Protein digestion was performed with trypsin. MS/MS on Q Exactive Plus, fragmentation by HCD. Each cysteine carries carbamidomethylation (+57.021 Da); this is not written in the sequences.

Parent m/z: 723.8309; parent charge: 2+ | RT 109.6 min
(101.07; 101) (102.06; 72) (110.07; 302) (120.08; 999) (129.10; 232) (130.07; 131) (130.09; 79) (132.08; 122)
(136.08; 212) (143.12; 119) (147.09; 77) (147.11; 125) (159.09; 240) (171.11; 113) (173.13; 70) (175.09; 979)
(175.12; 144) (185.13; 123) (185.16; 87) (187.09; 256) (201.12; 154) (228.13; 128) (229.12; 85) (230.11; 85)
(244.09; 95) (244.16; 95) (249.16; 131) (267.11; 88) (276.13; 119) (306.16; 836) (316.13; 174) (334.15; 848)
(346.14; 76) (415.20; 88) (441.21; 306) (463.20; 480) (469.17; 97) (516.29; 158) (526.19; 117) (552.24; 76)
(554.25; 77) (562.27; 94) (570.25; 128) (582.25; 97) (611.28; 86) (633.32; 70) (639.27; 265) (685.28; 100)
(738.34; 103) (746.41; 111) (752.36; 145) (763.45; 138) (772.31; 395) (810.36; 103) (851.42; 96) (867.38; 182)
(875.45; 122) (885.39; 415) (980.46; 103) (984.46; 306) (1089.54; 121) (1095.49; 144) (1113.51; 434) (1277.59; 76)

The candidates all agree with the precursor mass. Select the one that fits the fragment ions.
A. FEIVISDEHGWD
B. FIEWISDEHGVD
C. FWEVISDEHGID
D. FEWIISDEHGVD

C = FWEVISDEHGID.

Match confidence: 0.99
Peak labels: immonium E at 102.06 | immonium H at 110.07 | immonium F at 120.08 | int. GI-CO at 143.12 | immonium W at 159.09 | int. GI at 171.11 | int. IS-CO at 173.13 | int. IS at 201.12 | y2-H2O at 229.12 | int. EH at 267.11 | a2 at 306.16 | int. WE at 316.13 | b2 at 334.15 | int. WEV at 415.20 | y4 at 441.21 | b3 at 463.20 | int. SDEH at 469.17 | y5-H2O at 552.24 | b4 at 562.27 | y5 at 570.25 | y6 at 685.28 | y7 at 772.31 | y8-H2O at 867.38 | y8 at 885.39 | y9 at 984.46 | y10-H2O at 1095.49 | y10 at 1113.51